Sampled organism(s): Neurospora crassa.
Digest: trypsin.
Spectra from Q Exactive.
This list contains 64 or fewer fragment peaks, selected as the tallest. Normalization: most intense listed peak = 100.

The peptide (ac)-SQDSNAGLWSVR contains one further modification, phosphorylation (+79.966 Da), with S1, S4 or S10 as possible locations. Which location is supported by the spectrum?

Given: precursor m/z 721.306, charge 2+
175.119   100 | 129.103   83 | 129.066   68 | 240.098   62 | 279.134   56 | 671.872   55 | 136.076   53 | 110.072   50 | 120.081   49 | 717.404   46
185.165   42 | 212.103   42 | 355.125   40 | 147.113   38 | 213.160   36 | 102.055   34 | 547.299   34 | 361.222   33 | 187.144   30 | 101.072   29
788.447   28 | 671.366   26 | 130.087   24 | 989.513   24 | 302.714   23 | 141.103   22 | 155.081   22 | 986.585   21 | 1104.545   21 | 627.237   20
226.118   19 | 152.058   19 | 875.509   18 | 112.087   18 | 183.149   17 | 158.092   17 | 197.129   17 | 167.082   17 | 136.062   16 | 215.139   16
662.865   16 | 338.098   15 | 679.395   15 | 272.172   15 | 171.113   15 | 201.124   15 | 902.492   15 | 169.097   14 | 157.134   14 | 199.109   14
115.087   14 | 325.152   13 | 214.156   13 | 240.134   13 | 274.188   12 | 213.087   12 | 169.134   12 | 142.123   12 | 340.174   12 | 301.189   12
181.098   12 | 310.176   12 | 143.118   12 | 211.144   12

(ac)-S(ph)QDSNAGLWSVR, with S1 as the site. What is seen for y9 at 989.513 and y10 at 1104.545 fits S1 and does not fit S4. When tested against y3 at 361.222, y4 at 547.299 and y6 at 717.404, the placement at S1 holds and the placement at S10 does not.

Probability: 0.99
Matched peaks: 101.072 immonium Q | 112.087 immonium R-17 | 158.092 y1-17 | 175.119 y1 | 240.098 b2-98 | 274.188 y2 | 355.125 b3-98 | 361.222 y3 | 547.299 y4 | 627.237 b6-98 | 717.404 y6 | 788.447 y7 | 902.492 y8 | 989.513 y9 | 1104.545 y10